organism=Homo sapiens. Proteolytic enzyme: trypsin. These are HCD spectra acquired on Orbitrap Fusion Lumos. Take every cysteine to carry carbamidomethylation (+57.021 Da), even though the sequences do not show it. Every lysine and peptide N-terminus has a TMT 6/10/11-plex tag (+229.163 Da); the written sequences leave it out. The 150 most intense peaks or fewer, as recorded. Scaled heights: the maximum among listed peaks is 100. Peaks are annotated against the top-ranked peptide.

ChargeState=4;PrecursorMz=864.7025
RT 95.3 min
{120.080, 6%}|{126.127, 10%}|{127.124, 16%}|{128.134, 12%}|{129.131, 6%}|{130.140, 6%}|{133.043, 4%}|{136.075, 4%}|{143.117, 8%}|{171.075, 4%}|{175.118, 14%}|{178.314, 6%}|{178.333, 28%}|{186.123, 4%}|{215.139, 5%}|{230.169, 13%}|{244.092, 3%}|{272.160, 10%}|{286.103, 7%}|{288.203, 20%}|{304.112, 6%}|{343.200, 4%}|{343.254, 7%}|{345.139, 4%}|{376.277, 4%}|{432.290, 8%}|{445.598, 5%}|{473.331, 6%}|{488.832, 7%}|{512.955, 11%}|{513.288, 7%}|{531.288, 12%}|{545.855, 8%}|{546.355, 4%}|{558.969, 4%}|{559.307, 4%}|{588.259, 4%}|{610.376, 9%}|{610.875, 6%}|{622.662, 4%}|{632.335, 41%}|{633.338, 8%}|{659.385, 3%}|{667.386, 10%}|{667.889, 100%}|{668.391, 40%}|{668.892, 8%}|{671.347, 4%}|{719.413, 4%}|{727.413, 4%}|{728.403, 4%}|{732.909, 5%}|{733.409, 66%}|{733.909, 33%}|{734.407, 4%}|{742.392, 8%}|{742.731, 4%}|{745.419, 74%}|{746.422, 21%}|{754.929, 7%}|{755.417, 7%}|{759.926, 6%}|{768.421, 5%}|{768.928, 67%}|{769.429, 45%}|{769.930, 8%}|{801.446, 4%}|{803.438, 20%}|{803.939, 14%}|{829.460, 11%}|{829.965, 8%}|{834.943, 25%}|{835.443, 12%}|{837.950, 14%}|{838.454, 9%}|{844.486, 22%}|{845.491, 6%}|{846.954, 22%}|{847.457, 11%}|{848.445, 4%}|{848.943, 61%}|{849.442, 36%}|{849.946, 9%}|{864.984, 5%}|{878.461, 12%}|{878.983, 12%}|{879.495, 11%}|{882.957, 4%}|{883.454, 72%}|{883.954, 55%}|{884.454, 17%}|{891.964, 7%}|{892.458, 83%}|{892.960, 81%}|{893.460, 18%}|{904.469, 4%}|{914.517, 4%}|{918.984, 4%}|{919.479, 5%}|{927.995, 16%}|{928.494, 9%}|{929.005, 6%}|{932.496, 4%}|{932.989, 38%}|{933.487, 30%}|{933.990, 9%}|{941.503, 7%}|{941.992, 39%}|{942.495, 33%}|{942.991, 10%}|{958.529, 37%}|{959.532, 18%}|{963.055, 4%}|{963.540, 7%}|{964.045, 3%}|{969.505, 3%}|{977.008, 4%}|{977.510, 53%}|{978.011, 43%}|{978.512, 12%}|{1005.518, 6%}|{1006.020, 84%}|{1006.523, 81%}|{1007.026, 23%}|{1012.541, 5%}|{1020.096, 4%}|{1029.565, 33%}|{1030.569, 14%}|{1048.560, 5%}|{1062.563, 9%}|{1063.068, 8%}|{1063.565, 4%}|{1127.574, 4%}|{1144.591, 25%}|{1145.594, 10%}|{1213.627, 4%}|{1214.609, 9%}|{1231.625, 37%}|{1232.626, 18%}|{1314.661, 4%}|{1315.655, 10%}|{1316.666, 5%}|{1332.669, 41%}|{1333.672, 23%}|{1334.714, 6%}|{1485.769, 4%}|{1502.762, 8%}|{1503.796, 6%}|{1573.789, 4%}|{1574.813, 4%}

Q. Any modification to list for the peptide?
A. Nope.

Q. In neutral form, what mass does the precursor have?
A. 3454.781 Da = 4 × (m/z − 1.00728).

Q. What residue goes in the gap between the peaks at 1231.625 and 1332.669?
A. Taking the difference yields 101.044, in agreement with threonine (T), residue mass 101.048.

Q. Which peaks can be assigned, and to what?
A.
m/z 175.118: y1 +R
m/z 288.203: y2 +L
m/z 531.288: y4 +NE
m/z 632.335: y5 +T
m/z 745.419: y6 +L
m/z 844.486: y7 +V
m/z 958.529: y8 +N
m/z 1029.565: y9 +A
m/z 1144.591: y10 +D
m/z 1231.625: y11 +S
m/z 1332.669: y12 +T
m/z 343.254: b1 +I
m/z 432.290: b3^2 +YK
m/z 488.832: b4^2 +L
m/z 545.855: b5^2 +N
m/z 610.376: b6^2 +E
m/z 667.889: b7^2 +D
m/z 733.409: b8^2 +M
m/z 768.928: b9^2 +A
m/z 848.943: b10^2 +C
m/z 892.458: b11^2 +S
m/z 941.992: b12^2 +V
m/z 977.510: b13^2 +A
m/z 1006.020: b14^2 +G
m/z 1062.563: b15^2 +I
m/z 727.413: y6-H2O
m/z 941.503: y8-NH3
m/z 1012.541: y9-NH3
m/z 1127.574: y10-NH3
m/z 1214.609: y11-NH3
m/z 1314.661: y12-H2O
m/z 1315.655: y12-NH3
m/z 759.926: b9-H2O^2
m/z 883.454: b11-H2O^2
m/z 932.989: b12-H2O^2
m/z 215.139: int(IT)
m/z 244.092: int(NE)
m/z 272.160: int(GIT)
m/z 286.103: int(TSD-H2O)
m/z 304.112: int(TSD)
m/z 345.139: int(TNE)
m/z 133.043: immonium C(cam)
m/z 136.075: immonium Y
m/z 230.169: whole tag
m/z 126.127: reporter
m/z 127.124: reporter
m/z 128.134: reporter
m/z 129.131: reporter
m/z 130.140: reporter
m/z 546.355: b5^2 iso1
m/z 610.875: b6^2 iso1
m/z 633.338: y5 iso1
m/z 668.391: b7^2 iso1
m/z 668.892: b7^2 iso2
m/z 733.909: b8^2 iso1
m/z 734.407: b8^2 iso2
m/z 746.422: y6 iso1
m/z 769.429: b9^2 iso1
m/z 769.930: b9^2 iso2
m/z 845.491: y7 iso1
m/z 849.442: b10^2 iso1
m/z 849.946: b10^2 iso2
m/z 883.954: b11-H2O^2 iso1
m/z 884.454: b11-H2O^2 iso2
m/z 892.960: b11^2 iso1
m/z 893.460: b11^2 iso2
m/z 933.487: b12-H2O^2 iso1
m/z 933.990: b12-H2O^2 iso2
m/z 942.495: b12^2 iso1
m/z 942.991: b12^2 iso2
m/z 959.532: y8 iso1
m/z 978.011: b13^2 iso1
m/z 978.512: b13^2 iso2
m/z 1006.523: b14^2 iso1
m/z 1007.026: b14^2 iso2
m/z 1030.569: y9 iso1
m/z 1063.068: b15^2 iso1
m/z 1063.565: b15^2 iso2
m/z 1145.594: y10 iso1
m/z 1232.626: y11 iso1
m/z 1316.666: y12-NH3 iso1
m/z 1333.672: y12 iso1

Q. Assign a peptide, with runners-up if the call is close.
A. IYKLNEDMACSVAGITSDANVLTNELR
How sure: very high